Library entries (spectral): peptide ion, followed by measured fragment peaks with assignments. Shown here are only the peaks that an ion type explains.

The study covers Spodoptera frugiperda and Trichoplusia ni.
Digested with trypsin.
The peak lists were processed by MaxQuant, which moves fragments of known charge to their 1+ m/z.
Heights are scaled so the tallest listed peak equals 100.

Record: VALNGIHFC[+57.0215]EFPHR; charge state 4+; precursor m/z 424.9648
```
	(1413.654,37) y11
	(1129.501,100) y8
	(992.445,50) y7
	(845.368,29) y6
	(455.242,4) int GIHF
	(409.230,32) y3
	(205.118,5) y3²⁺
	(185.129,5) int AL
	(175.119,20) y1
	(172.072,5) int NG
	(171.114,4) b2
	(157.134,28) int AL-CO
	(143.118,20) a2
	(120.081,27) imm F
```
Certainty: 99%

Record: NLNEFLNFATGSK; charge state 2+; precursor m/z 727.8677
```
	(1227.601,89) y11
	(1113.568,31) y10
	(984.517,46) y9
	(837.457,67) y8
	(724.363,56) y7
	(610.321,14) y6
	(471.217,16) b4
	(463.251,16) y5
	(392.216,42) y4
	(391.161,9) int NEF
	(291.166,14) y3
	(244.094,8) int NE
	(228.134,38) b2
	(211.108,13) b2-NH3
	(200.140,100) a2
	(120.081,11) imm F
```
Certainty: 99%

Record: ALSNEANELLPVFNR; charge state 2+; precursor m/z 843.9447
```
	(1415.743,7) y12
	(1172.639,45) y10
	(1101.604,33) y9
	(987.559,9) y8
	(858.519,37) y7
	(745.441,22) y6
	(632.352,100) y5
	(569.253,6) b6-NH3
	(202.083,6) int SN
	(185.129,6) b2
	(157.134,8) a2
```
Certainty: 99%

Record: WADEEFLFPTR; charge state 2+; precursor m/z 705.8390
```
	(1224.576,37) y10
	(1153.547,100) y9
	(780.435,22) y6
	(633.370,17) y5
	(520.284,16) y4
	(373.217,38) y3
	(245.075,17) int DE
	(175.118,19) y1
	(159.091,43) imm W
	(120.080,11) imm F
```
Certainty: 99%

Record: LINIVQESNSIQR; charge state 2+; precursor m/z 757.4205
```
	(1287.650,35) y11
	(1173.621,25) y10
	(1060.540,100) y9
	(1043.517,4) y9-NH3
	(961.468,91) y8
	(944.445,6) y8-NH3
	(833.408,30) y7
	(704.373,20) y6
	(454.300,5) b4
	(440.288,4) int INIV
	(426.308,11) a4
	(341.218,60) b3
	(327.204,4) int NIV
	(228.134,22) int IN
	(227.176,16) b2
	(200.140,20) int IN-CO
	(199.181,23) a2
	(175.119,6) y1
```
Certainty: 99%

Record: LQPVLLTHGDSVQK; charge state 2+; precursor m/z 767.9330
```
	(1534.866,3) precursor
	(1404.756,4) y13-NH3
	(1293.717,100) y12
	(1275.700,10) y12-H2O
	(1196.666,6) y11
	(1097.596,25) y10
	(1079.581,2) y10-H2O
	(984.512,16) y9
	(966.494,1) y9-H2O
	(871.428,20) y8
	(770.380,12) y7
	(702.388,2) y13-H2O²⁺
	(661.404,3) int PVLLTH
	(633.318,8) y6
	(524.346,1) int PVLLT
	(461.273,4) y4
	(423.298,3) int PVLL
	(310.213,9) int PVL
	(275.172,2) y2
	(258.144,2) y2-NH3
	(257.161,2) y2-H2O
	(242.150,13) b2
	(225.124,5) b2-NH3
	(214.155,1) a2
	(197.129,8) int PV
	(169.134,6) int PV-CO
	(147.113,2) y1
	(129.103,1) y1-H2O
```
Certainty: 99%